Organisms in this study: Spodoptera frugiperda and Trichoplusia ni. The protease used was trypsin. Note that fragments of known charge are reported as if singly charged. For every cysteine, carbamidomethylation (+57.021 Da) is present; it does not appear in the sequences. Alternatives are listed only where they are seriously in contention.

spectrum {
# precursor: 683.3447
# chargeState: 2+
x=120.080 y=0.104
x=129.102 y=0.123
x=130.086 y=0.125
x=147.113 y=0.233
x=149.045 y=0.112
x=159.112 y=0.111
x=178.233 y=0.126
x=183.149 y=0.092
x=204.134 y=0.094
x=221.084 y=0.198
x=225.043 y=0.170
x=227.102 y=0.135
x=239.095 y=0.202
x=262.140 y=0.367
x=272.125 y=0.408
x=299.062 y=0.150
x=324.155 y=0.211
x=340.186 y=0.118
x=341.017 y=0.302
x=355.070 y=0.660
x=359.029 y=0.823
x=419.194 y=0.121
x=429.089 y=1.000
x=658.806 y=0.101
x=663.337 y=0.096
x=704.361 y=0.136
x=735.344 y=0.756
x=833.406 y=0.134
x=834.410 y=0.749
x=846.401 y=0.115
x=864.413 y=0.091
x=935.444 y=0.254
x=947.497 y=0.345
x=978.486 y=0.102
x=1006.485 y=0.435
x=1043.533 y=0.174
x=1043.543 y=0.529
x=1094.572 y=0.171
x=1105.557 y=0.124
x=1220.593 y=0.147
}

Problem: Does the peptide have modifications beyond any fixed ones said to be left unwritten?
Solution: The answer is no.

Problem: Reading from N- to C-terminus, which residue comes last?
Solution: Lysine, written K.

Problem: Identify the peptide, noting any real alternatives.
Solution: GDVFLVGCTNVGK
Estimated probability: 0.99

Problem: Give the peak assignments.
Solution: 147.113 [y1]; 204.134 [y2]; 735.344 [y7]; 834.410 [y8]; 947.497 [y9]; 1094.572 [y10]; 272.125 [b3]; 419.194 [b4]; 129.102 [y1-H2O]; 130.086 [y1-NH3]; 120.080 [imm. F]

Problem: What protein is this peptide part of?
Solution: Nitric oxide-associated protein 1 (LOC118262581, A0A9R0EF63, Spodoptera frugiperda), residues 386 to 398; number of other genes with the same peptide: 2.